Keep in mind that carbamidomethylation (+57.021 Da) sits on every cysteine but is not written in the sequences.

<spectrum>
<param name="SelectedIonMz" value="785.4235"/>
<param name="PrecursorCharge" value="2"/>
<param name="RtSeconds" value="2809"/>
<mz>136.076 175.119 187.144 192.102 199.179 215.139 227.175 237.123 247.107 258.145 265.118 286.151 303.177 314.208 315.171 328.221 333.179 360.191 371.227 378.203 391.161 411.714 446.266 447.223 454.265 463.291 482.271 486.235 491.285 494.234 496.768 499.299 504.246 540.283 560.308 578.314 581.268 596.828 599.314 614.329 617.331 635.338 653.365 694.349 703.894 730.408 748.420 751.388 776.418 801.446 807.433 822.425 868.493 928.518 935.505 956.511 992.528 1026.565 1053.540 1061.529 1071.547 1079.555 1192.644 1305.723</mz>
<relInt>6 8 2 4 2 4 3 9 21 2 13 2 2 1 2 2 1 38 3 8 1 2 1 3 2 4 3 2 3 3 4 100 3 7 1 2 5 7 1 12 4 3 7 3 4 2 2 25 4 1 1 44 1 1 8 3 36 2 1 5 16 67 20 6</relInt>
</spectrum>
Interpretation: YTLLSGIAHDPVQR (confidence 99%)
Modifications: none; Chemical formula: C70H112N20O21; Calculated monoisotopic mass: 1568.8311 Da; Cleavages seen: 12 of 13; Observed mass: 1568.832 Da
Interpreted peaks: 136.076 = immonium Y | 175.119 = y_1 | 187.144 = internal TL-CO | 199.179 = internal LL-CO | 215.139 = internal TL | 227.175 = internal LL | 237.123 = a_2 | 247.107 = b_2-H2O | 258.145 = internal LSG | 265.118 = b_2 | 286.151 = y_2-NH3 | 303.177 = y_2 | 314.208 = internal LLS | 328.221 = internal TLL | 360.191 = b_3-H2O | 371.227 = internal LLSG | 378.203 = b_3 | 411.714 = y_7^2 | 463.291 = a_4 | 482.271 = y_4-NH3 | 491.285 = b_4 | 496.768 = y_9^2 | 499.299 = y_4 | 540.283 = y_10^2 | 560.308 = b_5-H2O | 578.314 = b_5 | 596.828 = y_11^2 | 614.329 = y_5 | 617.331 = b_6-H2O | 635.338 = b_6 | 653.365 = y_12^2 | 703.894 = y_13^2 | 730.408 = b_7-H2O | 748.420 = b_7 | 751.388 = y_6 | 776.418 = precursor-H2O^2 | 801.446 = b_8-H2O | 822.425 = y_7 | 935.505 = y_8 | 956.511 = b_9 | 992.528 = y_9 | 1053.540 = b_10-H2O | 1071.547 = b_10 | 1079.555 = y_10 | 1192.644 = y_11 | 1305.723 = y_12

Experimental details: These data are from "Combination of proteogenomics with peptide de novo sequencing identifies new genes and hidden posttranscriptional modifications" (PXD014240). Source species: Sordaria macrospora. Digest: trypsin.